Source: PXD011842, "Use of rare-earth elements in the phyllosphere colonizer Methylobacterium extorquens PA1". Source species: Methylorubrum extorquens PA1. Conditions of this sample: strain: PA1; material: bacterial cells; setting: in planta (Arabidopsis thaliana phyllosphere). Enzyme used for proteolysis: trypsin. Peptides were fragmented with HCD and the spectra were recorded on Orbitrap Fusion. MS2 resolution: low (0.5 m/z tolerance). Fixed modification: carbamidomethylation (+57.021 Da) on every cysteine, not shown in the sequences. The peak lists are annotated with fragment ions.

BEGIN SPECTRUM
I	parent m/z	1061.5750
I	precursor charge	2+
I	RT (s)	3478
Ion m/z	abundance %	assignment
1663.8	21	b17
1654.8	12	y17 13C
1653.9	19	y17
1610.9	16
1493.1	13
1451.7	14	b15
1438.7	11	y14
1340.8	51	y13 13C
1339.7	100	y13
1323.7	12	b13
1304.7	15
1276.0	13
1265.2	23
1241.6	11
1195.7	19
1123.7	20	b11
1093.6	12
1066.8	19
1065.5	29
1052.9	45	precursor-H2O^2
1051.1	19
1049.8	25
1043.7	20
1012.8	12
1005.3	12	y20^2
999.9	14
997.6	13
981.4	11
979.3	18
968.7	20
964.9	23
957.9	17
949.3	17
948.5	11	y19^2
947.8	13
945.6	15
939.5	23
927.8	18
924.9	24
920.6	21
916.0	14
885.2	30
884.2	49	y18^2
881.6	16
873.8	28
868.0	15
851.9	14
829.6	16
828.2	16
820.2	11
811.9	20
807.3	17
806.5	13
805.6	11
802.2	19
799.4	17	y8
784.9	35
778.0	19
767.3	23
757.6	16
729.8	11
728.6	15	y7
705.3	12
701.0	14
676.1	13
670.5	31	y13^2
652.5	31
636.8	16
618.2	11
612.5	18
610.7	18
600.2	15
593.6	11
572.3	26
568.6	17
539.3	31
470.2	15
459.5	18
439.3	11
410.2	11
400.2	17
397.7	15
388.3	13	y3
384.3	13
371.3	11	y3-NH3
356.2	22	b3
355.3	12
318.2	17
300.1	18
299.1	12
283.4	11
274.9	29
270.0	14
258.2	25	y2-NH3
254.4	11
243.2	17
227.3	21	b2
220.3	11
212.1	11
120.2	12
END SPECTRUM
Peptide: ILELGGTVPKDAEAGPDALQK (secure)
Calculated monoisotopic mass: 2121.1317 Da
Error: +1.7 ppm
Bond coverage: 12 of 20